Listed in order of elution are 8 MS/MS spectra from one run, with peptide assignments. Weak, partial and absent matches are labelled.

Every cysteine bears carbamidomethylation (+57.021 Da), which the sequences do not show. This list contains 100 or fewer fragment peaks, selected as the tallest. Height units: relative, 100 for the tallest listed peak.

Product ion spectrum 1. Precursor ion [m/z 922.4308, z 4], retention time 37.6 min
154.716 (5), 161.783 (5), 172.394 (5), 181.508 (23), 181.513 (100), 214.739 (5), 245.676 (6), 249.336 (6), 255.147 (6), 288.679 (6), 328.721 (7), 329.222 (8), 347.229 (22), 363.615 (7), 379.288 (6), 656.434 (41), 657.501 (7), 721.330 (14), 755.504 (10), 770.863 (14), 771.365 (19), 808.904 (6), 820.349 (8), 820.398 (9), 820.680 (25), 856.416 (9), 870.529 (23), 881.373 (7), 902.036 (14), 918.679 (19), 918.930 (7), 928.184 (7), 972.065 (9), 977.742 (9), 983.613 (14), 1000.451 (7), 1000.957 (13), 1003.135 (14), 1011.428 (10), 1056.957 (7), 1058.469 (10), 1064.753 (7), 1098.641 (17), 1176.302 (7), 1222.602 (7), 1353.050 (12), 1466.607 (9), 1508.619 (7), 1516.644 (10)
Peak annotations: -
Plausible peptides: unknown
Neutral mass: 3685.694 Da

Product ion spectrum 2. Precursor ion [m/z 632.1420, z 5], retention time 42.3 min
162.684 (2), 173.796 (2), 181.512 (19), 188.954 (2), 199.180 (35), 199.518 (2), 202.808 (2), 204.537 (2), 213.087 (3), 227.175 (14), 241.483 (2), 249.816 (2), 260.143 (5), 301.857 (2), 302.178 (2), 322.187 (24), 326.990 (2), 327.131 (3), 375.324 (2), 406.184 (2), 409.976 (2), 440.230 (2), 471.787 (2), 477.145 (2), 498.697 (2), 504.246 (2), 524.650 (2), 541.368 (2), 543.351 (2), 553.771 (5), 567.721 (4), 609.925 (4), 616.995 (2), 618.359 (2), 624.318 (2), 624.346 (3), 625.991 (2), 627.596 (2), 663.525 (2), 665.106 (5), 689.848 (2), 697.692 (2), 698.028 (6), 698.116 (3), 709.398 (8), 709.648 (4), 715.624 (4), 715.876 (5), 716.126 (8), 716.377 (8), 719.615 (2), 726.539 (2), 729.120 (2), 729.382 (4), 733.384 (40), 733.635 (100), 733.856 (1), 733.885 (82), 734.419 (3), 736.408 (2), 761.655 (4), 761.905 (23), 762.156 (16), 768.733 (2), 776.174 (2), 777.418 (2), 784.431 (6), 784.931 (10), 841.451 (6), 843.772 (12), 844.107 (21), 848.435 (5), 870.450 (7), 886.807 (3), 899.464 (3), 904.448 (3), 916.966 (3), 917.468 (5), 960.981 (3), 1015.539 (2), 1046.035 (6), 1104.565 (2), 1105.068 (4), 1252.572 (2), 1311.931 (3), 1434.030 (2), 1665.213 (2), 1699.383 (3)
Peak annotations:
| m/z | ion |
|---|---|
| 322.187 | y2 |
| 689.848 | y12(2+) |
| 848.435 | y15(2+) |
| 916.966 | y16(2+) |
| 768.733 | y21(3+) |
| 843.772 | y24(3+) |
| 227.175 | b2 |
| 199.180 | a2 |
| 844.107 | y24(3+) iso1 |
| 917.468 | y16(2+) iso1 |
Plausible peptides:
1. ILAAMKPGATLGLSHGFLLGVMRNDGVDFR: 60%
2. other: 40%
Neutral mass: 3155.674 Da

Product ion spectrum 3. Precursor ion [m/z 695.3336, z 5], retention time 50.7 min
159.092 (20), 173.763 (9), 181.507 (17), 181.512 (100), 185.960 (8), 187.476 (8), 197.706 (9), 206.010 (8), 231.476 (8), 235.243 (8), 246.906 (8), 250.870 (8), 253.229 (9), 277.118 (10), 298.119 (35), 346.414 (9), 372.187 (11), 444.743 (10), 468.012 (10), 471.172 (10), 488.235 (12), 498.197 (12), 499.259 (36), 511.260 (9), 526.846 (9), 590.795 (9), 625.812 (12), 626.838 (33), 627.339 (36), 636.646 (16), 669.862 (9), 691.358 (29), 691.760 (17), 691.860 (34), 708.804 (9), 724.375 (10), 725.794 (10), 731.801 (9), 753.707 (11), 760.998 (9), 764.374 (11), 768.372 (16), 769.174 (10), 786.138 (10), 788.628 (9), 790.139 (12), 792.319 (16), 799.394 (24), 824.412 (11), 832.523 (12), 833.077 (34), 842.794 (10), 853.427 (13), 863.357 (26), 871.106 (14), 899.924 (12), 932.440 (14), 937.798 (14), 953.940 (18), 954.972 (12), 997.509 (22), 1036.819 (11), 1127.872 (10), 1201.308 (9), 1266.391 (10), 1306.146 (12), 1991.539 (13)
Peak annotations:
| m/z | ion |
|---|---|
| 488.235 | y4 |
| 997.509 | y8 |
| 499.259 | y8(2+) |
| 626.838 | y11(2+) |
| 691.358 | y12(2+) |
| 636.646 | y16(3+) |
| 799.394 | y20(3+) |
| 833.077 | y21(3+) |
| 792.319 | b6 |
| 863.357 | b7 |
| 298.119 | b2-18 |
| 498.197 | b4-18 |
| 159.092 | Imm-W |
| 627.339 | y11(2+) iso1 |
| 691.860 | y12(2+) iso1 |
Plausible peptides:
1. EWAEFEALTSCKLPENWEAALPHFKPEDK: 90%
Elemental formula: C159H230N38O48S
Precursor mass error: -3.7 ppm
Neutral mass: 3471.632 Da

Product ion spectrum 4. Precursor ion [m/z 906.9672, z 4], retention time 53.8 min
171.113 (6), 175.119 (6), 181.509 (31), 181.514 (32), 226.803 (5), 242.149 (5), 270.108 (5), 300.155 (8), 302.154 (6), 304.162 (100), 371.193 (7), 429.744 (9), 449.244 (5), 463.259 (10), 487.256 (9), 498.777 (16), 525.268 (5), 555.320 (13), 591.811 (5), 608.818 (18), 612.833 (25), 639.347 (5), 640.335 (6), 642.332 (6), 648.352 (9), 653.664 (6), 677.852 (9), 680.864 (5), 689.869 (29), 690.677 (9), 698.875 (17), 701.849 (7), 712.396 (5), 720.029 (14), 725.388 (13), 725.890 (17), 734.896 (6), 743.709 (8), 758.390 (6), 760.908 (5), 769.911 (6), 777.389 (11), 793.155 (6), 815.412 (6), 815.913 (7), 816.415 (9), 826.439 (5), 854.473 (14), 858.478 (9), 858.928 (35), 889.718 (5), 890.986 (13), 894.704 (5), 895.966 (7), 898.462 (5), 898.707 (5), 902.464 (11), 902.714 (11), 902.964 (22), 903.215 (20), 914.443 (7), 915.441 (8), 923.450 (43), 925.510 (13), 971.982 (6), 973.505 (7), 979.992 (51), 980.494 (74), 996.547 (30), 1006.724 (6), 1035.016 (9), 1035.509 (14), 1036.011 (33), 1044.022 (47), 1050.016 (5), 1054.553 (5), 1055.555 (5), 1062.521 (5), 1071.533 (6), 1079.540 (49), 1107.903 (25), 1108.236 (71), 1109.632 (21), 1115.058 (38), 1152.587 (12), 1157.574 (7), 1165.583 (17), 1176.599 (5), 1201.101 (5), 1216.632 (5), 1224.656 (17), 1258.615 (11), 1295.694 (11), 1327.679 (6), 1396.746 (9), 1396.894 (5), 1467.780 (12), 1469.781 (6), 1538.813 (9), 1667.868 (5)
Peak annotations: -
Plausible peptides: no reliable match
Neutral mass: 3623.840 Da

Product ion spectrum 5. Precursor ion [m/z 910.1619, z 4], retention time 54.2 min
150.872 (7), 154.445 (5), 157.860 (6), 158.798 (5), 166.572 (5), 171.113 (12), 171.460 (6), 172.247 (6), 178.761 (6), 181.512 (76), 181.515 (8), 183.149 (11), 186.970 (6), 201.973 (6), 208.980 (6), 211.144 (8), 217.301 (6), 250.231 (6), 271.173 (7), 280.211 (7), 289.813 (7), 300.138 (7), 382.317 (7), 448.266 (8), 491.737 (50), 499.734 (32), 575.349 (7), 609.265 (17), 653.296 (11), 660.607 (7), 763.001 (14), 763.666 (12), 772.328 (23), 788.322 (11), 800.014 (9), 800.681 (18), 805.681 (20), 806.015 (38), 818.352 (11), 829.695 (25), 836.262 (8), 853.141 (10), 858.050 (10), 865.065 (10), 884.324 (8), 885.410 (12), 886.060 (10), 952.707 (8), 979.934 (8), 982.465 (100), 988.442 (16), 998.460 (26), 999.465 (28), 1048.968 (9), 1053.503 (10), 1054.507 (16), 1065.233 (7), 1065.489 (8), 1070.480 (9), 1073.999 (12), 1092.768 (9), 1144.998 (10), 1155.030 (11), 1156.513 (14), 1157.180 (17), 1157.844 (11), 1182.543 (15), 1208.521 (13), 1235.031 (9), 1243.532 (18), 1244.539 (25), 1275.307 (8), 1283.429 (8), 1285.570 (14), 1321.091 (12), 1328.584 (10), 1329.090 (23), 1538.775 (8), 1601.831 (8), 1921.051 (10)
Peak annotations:
| m/z | ion |
|---|---|
| 609.265 | y5 |
| 772.328 | y6 |
| 885.410 | y7 |
| 982.465 | y8 |
| 491.737 | y8(2+) |
| 1053.503 | y9 |
| 1182.543 | y10 |
| 1156.513 | y30(3+) |
| 171.113 | b2 |
| 1155.030 | b21(2+) |
| 1328.584 | b24(2+) |
| 886.060 | b24(3+) |
| 300.138 | int. PAM |
| 1329.090 | b24(2+) iso1 |
Plausible peptides:
1. AVPAMSMAWLHKDSPMAYASYM(ox)EAPLYMTSDR: 45%
2. AVPAMSM(ox)AWLHKDSPMAYASYMEAPLYMTSDR: 20%
3. AVPAM(ox)SMAWLHKDSPMAYASYMEAPLYMTSDR: 20%
4. AVPAMSMAWLHKDSPM(ox)AYASYMEAPLYMTSDR: 5%
Localization is not certain.
Neutral mass: 3636.618 Da

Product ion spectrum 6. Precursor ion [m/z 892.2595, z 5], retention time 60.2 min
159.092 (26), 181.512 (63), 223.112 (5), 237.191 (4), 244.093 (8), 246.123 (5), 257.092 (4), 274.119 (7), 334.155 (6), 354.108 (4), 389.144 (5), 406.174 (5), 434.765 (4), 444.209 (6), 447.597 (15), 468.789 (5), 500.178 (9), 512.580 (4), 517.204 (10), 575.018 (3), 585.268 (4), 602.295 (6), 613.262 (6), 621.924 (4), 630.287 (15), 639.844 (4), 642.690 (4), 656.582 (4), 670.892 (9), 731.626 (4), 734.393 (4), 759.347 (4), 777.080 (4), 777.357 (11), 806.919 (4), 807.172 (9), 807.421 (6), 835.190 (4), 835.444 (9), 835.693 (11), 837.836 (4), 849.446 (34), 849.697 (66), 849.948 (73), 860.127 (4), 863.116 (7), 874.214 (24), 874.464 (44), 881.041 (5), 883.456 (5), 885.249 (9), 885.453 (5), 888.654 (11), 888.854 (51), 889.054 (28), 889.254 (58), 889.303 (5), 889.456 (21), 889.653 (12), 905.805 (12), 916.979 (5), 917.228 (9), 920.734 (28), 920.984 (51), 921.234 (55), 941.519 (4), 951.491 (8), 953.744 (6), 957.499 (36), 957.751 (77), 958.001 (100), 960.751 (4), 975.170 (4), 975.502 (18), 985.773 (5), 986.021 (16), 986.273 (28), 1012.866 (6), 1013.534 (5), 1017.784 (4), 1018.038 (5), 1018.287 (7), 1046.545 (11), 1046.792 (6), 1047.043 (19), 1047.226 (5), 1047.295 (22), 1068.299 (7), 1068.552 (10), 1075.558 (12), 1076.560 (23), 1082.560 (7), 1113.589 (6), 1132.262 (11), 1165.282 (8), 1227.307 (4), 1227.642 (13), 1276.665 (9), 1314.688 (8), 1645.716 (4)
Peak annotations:
| m/z | ion |
|---|---|
| 670.892 | y12(2+) |
| 447.597 | y12(3+) |
| 863.116 | y24(3+) |
| 905.805 | y25(3+) |
| 951.491 | y26(3+) |
| 975.170 | y27(3+) |
| 1012.866 | y28(3+) |
| 1046.545 | y29(3+) |
| 1075.558 | y30(3+) |
| 1132.262 | y32(3+) |
| 1165.282 | y33(3+) |
| 1227.307 | y34(3+) |
| 274.119 | b2 |
| 389.144 | b3 |
| 517.204 | b4 |
| 630.287 | b5 |
| 777.357 | b6 |
| 500.178 | b4-17 |
| 613.262 | b5-17 |
| 759.347 | b6-18 |
| 246.123 | a2 |
| 602.295 | a5 |
| 888.654 | precursor-17(5+) |
| 159.092 | Imm-W |
| 888.854 | precursor-17(5+) iso1 |
| 889.054 | precursor-17(5+) iso2 |
| 889.254 | precursor-17(5+) iso3 |
| 975.502 | y27(3+) iso1 |
| 1227.642 | y34(3+) iso1 |
Plausible peptides:
1. WSDQLFWVGLSTLAHQSATQPQALGFMDRPRPGSSTTLLR with an M+1 precursor: 90%
Elemental formula: C199H307N57O58S
Neutral mass: 4456.261 Da (M+1 peak)

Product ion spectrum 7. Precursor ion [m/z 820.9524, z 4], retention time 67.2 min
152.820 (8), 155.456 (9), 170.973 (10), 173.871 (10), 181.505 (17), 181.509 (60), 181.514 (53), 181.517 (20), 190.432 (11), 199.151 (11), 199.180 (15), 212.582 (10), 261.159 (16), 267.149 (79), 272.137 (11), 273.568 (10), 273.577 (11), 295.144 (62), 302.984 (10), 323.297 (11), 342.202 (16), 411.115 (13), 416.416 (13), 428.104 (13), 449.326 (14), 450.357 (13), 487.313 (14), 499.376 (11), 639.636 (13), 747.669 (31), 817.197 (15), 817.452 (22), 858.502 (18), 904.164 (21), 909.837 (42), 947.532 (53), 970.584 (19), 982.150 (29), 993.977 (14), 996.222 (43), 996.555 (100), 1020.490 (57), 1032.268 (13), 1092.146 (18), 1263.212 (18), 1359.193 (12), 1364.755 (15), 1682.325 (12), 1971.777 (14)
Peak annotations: -
Plausible peptides: no reliable match
Neutral mass: 3279.780 Da

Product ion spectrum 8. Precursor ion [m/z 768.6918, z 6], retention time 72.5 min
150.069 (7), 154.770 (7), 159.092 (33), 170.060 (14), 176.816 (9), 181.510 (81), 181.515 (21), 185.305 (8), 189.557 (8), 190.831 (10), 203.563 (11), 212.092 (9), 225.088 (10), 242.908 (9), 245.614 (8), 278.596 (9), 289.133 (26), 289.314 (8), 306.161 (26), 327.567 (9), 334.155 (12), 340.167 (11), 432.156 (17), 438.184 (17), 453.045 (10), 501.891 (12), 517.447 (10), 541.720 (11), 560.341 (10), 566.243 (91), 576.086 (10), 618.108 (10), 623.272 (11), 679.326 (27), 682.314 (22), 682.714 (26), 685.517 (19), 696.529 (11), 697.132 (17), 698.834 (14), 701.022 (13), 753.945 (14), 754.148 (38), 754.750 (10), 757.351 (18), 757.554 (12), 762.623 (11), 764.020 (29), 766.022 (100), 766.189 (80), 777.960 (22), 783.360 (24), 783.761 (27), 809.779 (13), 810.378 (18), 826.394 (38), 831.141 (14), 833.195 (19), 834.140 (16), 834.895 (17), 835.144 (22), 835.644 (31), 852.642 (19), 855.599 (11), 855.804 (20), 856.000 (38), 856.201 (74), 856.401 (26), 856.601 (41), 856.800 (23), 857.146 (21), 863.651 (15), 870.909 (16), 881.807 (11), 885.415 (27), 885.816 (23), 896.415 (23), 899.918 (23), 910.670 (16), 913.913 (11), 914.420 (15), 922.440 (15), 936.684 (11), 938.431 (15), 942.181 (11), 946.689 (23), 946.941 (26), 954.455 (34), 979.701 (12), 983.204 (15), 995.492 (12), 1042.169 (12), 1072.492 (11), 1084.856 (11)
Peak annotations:
| m/z | ion |
|---|---|
| 438.184 | y3 |
| 566.243 | y5 |
| 679.326 | y6 |
| 340.167 | y6(2+) |
| 826.394 | y7 |
| 954.455 | y8 |
| 701.022 | y18(3+) |
| 334.155 | b2 |
| 306.161 | a2 |
| 159.092 | Imm-W |
Plausible peptides:
1. WFDPNHSDQMVQEFREEVMTLADLRHPNVMQFLGACMK: 60%
2. other: 40%
Neutral mass: 4606.107 Da

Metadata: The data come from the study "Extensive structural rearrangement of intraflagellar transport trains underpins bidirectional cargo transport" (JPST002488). This sample is of Chlamydomonas reinhardtii origin. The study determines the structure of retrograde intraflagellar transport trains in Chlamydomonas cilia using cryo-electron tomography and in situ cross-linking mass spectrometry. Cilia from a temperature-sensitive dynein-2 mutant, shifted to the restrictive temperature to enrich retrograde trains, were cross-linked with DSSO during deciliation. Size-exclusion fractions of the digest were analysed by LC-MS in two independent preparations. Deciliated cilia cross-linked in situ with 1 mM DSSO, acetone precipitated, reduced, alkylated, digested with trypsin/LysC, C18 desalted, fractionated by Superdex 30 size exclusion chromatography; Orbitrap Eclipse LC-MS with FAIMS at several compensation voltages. Sample details: strain: CC-4422 (dhc1b-3, mt+); genotype: dhc1b-3 temperature-sensitive dynein-2 heavy chain mutant; material: cilia; treatment: 34 °C for 10 hours, in situ DSSO cross-linking; medium: Tris-acetate-phosphate (TAP); extract: DSSO cross-linked peptides, size exclusion chromatography fraction; fraction: SEC A4. The digest was prepared with trypsin. MS instrument: Orbitrap Eclipse.